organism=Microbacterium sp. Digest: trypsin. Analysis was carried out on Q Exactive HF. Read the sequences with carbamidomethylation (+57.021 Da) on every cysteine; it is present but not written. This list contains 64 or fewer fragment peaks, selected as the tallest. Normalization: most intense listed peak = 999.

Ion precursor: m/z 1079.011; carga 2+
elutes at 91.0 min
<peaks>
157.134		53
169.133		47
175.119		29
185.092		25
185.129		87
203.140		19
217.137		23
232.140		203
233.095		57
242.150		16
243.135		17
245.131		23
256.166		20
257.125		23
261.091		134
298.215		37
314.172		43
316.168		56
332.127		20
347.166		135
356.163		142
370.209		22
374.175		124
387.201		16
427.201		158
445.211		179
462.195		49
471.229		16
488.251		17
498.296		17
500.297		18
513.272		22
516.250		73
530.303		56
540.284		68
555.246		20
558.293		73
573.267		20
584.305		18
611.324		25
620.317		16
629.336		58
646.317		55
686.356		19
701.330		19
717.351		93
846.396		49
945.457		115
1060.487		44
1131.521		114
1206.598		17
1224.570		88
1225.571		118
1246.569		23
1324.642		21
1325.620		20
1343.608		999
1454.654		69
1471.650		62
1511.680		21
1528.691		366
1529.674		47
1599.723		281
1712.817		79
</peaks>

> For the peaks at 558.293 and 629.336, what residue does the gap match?
Taking the difference yields 71.043, in agreement with alanine (A), residue mass 71.037.

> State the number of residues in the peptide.
Residue count: 21.

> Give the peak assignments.
157.134 internal LA-CO, 175.119 y1, 185.129 internal LA, 217.137 internal ML-CO, 232.140 y2, 233.095 a2, 242.150 internal LAG, 245.131 internal ML, 256.166 internal ALA, 257.125 internal AGQ, 261.091 b2, 298.215 internal LAL, 316.168 internal MLA, 347.166 y3, 356.163 b3-H2O, 370.209 internal LAGQ, 374.175 b3, 427.201 b4-H2O, 445.211 b4, 462.195 y4, 530.303 a5, 540.284 b5-H2O, 558.293 b5, 611.324 b6-H2O, 629.336 b6, 646.317 y6, 686.356 b7, 717.351 y7, 846.396 y8, 945.457 y9, 1060.487 y10, 1131.521 y11, 1246.569 y12, 1343.608 y13, 1454.654 y14-NH3, 1471.650 y14, 1528.691 y15, 1599.723 y16, 1712.817 y17

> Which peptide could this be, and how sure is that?
EMLALAGQPDADVEAALDDGR (prob. 99%)

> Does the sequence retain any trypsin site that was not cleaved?
No site was missed.